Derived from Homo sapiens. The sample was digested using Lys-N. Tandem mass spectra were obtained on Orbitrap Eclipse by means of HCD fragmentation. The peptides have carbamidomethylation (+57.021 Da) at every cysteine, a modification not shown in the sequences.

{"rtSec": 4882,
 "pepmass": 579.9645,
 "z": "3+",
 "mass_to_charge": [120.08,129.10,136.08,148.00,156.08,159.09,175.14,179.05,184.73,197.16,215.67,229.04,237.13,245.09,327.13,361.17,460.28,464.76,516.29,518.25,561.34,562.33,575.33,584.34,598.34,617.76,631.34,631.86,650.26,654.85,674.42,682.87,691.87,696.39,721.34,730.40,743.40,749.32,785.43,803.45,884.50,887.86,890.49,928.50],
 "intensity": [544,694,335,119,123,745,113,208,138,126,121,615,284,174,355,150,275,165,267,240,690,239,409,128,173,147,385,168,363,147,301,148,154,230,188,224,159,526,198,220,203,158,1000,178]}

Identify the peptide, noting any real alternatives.
KCVDM(+15.99)VVSELTATIR (prob. 99%)

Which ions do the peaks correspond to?
460.28  y4
561.34  y5
674.42  y6
803.45  y7
890.49  y8
650.26  b5
749.32  b6

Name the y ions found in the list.
y4, y5, y6, y7 and y8.

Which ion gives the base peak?
Peak m/z 890.49 -> y8: the last 8 residues (SELTATIR), charge 1+.